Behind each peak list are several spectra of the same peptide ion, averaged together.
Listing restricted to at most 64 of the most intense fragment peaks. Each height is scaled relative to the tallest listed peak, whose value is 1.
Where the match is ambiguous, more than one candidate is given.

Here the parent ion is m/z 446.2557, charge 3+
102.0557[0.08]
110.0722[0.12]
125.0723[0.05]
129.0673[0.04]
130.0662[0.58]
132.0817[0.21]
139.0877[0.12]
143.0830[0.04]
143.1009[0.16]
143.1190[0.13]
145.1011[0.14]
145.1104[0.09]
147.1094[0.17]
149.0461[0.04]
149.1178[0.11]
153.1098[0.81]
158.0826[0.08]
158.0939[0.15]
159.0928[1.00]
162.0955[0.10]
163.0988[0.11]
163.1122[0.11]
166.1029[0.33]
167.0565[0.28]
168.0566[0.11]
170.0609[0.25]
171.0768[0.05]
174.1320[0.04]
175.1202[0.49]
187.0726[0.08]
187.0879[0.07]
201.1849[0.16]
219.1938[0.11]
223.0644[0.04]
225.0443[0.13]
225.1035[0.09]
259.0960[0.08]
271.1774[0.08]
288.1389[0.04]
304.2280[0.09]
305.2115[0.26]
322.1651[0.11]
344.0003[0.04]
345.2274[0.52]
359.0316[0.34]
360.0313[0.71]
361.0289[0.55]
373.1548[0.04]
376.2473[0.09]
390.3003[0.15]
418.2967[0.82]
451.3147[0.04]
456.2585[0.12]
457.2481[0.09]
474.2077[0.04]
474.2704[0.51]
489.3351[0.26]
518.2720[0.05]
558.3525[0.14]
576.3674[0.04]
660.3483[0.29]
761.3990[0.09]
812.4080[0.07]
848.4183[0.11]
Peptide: (itraq8)-LASTWEGIR
Est. probability: 99%
Formula: C53[13C]7H97N16[15N]O17
Share of listed intensity explained: 43%
Protein: Transaldolase A (talA, P0A867)
Position in protein: 132-140
Taxon: Escherichia coli
Residues whose order the peaks leave open: G7-I8
Assignments: 159.0928: immonium W; 418.2967: b1; 345.2274: y3; 474.2704: y4; 175.1202: y1; 660.3483: y5; 305.2115: tag ion; 489.3351: b2; 390.3003: a1; 158.0939: y1-NH3; 558.3525: b3-H2O; 456.2585: y4-H2O; 848.4183: y7; 322.1651: y5-NH3++; 457.2481: y4-NH3; 761.3990: y6; 102.0557: immonium E; 271.1774: y2-NH3; 373.1548: internal WEG; 576.3674: b3

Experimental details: The sample derives from Escherichia coli. The experiment used HCD for fragmentation.